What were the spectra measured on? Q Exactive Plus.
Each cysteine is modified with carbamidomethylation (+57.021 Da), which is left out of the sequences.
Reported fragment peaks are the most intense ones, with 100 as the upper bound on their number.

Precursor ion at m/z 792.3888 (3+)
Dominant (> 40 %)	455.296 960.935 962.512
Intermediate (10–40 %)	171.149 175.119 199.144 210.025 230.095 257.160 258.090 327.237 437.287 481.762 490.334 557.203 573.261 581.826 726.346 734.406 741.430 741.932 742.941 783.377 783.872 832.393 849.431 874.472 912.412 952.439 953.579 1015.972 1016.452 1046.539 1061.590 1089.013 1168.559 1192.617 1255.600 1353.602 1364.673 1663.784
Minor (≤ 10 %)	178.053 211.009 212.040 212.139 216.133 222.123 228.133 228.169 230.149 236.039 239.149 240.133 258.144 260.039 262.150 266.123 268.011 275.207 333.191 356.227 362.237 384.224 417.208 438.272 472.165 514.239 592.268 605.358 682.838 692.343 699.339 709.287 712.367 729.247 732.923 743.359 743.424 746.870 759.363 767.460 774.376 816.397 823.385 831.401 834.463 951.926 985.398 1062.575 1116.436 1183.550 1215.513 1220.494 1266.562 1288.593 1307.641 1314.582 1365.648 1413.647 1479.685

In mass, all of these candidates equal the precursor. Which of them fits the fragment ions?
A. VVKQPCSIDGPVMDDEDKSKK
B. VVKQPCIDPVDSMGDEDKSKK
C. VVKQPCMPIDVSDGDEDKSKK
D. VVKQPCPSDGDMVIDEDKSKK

The answer is D, VVKQPCPSDGDMVIDEDKSKK.

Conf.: high, 99%
Fragment matches:
* 171.149 = a2
* 199.144 = b2
* 216.133 = int(KS)
* 228.169 = int(VK)
* 230.095 = int(PC-CO)
* 257.160 = int(KQ)
* 258.090 = int(PC)
* 275.207 = y2
* 327.237 = b3
* 356.227 = int(VKQ)
* 362.237 = y3
* 437.287 = b4-H2O
* 438.272 = b4-NH3
* 455.296 = b4
* 472.165 = int(PSDGD)
* 481.762 = y8²⁺
* 490.334 = y4
* 514.239 = int(KQPC)
* 557.203 = int(PCPSD)
* 592.268 = b11²⁺
* 605.358 = y5
* 682.838 = y12²⁺
* 712.367 = b6
* 726.346 = y19³⁺
* 734.406 = y6
* 759.363 = y20³⁺
* 783.872 = y14²⁺
* 823.385 = y15-H2O²⁺
* 832.393 = y15²⁺
* 849.431 = y7
* 912.412 = y16²⁺
* 951.926 = y17-H2O²⁺
* 952.439 = y17-NH3²⁺
* 960.935 = y17²⁺
* 962.512 = y8
* 1015.972 = y18-H2O²⁺
* 1016.452 = y18-NH3²⁺
* 1061.590 = y9
* 1089.013 = y19²⁺
* 1183.550 = b11
* 1192.617 = y10
* 1307.641 = y11
* 1314.582 = b12
* 1364.673 = y12
* 1413.647 = b13
* 1479.685 = y13
* 1663.784 = y15